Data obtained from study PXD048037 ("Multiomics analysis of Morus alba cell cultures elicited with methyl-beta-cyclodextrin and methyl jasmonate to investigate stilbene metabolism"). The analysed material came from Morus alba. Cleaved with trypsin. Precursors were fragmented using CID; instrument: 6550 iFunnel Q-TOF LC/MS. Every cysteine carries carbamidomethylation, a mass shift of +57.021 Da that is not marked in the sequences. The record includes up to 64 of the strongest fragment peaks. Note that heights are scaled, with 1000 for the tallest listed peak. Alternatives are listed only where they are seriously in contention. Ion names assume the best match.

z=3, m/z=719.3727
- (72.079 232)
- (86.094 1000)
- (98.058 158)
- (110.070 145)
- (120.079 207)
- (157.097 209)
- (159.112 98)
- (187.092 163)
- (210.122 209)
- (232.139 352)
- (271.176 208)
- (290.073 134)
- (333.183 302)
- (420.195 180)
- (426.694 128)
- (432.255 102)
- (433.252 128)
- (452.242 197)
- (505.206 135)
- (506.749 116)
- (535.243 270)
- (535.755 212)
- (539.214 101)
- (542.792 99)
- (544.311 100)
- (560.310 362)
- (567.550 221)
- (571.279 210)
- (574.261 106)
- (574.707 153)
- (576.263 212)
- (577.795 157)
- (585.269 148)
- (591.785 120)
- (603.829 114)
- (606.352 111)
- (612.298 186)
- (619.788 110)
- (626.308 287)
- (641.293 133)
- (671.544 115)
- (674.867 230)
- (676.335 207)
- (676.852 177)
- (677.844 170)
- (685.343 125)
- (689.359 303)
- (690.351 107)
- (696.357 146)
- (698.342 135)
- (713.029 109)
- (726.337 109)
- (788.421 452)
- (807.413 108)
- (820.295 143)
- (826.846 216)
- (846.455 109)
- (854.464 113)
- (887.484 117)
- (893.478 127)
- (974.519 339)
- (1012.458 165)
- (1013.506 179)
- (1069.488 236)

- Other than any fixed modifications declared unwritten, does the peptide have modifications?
  No, there is none to report.

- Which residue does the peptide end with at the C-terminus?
  The residue is arginine (R).

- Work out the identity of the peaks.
  86.094 is imm(L/I); 788.421 is y7; 560.310 is y5; 232.139 is y2; 974.519 is y9; 689.359 is y6; 333.183 is y3; 626.308 is b13-18(2+); 535.243 is b11(2+); 1069.488 is b11; 72.079 is imm(V); 676.335 is b14-17(2+); 1012.458 is b10; 110.070 is imm(H); 698.342 is a7; 591.785 is b12(2+); 887.484 is y8; 846.455 is y17-18(2+); 726.337 is b7; 432.255 is y4; 544.311 is y10(2+)

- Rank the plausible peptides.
  MMLAHAASAQGISVVEQVTGR
Probability: 99%

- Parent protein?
  dihydrolipoyl dehydrogenase (L484_007729, W9QVW5, Morus notabilis), residues 405 to 425.